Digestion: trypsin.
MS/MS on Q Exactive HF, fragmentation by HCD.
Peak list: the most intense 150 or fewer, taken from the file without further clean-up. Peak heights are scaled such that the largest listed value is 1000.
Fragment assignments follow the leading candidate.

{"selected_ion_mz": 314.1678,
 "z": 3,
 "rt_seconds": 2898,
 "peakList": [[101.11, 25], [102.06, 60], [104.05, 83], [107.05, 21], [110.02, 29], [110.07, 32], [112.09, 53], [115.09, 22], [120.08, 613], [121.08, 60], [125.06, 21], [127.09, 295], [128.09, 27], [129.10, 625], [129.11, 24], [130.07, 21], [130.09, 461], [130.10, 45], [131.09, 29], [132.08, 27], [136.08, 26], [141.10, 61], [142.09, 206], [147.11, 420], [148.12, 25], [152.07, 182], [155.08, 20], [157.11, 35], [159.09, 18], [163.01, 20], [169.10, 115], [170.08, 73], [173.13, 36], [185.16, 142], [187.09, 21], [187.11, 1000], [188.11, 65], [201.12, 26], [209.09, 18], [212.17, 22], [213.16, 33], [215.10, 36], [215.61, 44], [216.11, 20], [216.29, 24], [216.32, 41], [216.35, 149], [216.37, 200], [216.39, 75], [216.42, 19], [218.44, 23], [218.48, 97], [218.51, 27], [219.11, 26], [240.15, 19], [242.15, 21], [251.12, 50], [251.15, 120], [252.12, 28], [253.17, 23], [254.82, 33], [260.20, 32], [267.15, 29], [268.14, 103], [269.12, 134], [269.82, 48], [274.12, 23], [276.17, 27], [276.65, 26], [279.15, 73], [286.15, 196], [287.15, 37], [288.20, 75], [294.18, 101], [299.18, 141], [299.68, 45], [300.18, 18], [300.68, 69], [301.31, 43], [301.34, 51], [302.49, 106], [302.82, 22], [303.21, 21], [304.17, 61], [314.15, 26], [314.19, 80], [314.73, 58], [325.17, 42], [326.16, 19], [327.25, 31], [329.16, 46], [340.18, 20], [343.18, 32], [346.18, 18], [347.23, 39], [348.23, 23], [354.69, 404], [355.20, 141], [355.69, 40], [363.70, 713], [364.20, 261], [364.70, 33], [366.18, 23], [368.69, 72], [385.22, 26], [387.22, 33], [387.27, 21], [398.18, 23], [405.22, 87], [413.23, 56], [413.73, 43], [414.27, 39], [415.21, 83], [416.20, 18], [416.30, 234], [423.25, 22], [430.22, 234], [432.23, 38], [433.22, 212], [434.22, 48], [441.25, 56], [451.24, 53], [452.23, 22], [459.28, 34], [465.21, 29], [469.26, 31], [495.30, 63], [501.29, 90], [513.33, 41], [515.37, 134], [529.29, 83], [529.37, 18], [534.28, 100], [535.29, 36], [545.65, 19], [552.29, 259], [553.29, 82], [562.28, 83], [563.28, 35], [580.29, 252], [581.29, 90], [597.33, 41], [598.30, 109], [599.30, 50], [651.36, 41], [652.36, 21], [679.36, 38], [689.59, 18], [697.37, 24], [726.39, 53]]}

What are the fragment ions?
147.11 [y1], 294.18 [y2], 441.25 [y3], 299.18 [y4^2+], 726.39 [y5], 363.70 [y5^2+], 413.23 [y6^2+], 215.10 [b2], 129.10 [y1-H2O], 130.09 [y1-NH3], 276.17 [y2-H2O], 354.69 [y5-H2O^2+], 187.11 [a2], 385.22 [int(VER)], 415.21 [int(ERF-H2O)], 433.22 [int(ERF)], 451.24 [int(RFF)], 580.29 [int(ERFF)], 101.11 [imm K], 102.06 [imm E], 112.09 [imm R-NH3], 120.08 [imm F], 129.11 [imm R], 121.08 [imm F iso1], 131.09 [y1-NH3 iso1], 148.12 [y1 iso1], 188.11 [a2 iso1], 299.68 [y4^2+ iso1], 355.20 [y5-H2O^2+ iso1], 364.20 [y5^2+ iso1], 364.70 [y5^2+ iso2], 413.73 [y6^2+ iso1], 434.22 [int(ERF) iso1], 581.29 [int(ERFF) iso1]

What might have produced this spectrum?
DVERFFK
Est. probability: 0.99

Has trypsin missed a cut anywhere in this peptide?
After R4; 1 in total.

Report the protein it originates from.
Serine/arginine-rich splicing factor 4 (Srsf4, Q8VE97), residues 17 to 23; the same sequence is also encoded elsewhere (other genes: 1).